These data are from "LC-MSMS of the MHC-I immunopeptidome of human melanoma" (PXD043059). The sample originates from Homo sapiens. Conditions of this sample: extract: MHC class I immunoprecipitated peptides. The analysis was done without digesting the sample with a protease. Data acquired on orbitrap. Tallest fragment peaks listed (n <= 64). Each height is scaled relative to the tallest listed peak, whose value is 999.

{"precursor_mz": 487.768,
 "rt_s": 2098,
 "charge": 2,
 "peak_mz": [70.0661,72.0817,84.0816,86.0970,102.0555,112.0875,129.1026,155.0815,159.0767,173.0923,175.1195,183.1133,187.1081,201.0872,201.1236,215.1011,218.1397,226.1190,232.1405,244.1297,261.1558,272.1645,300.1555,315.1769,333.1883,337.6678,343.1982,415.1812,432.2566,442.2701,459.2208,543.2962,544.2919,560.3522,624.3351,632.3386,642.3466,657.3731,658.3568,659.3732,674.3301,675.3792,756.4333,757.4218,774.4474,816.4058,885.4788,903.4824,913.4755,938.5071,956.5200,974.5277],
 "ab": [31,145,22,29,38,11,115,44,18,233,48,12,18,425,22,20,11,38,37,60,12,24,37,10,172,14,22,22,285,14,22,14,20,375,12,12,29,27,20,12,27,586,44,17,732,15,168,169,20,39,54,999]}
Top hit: AEVDKVTGR (prob. 0.99)
Modified residues: none; Calculated monoisotopic mass: 973.5193 Da; Matched intensity: 89%; Cleavages seen: 8 of 8; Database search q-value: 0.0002; Order not fixed by the main ion series: none
Peak labels: Imm-V at 72.0817, Imm-K-17 at 84.0816, Imm-E at 102.0555, Imm-R-17 at 112.0875, internal TG at 159.0767, a(2) at 173.0923, y(1) at 175.1195, internal VT-18 at 183.1133, internal VD-28 at 187.1081, b(2) at 201.0872, internal VT at 201.1236, internal VD at 215.1011, y(2) at 232.1405, internal DK at 244.1297, b(3) at 300.1555, y(3)-18 at 315.1769, y(3) at 333.1883, internal VDK at 343.1982, b(4) at 415.1812, y(4) at 432.2566, y(5) at 560.3522, b(6)-18 at 624.3351, b(6) at 642.3466, y(6)-18 at 657.3731, y(6)-17 at 658.3568, y(6) at 675.3792, y(7)-18 at 756.4333, y(7)-17 at 757.4218, y(7) at 774.4474, y(8)-18 at 885.4788, y(8) at 903.4824, prec at 974.5277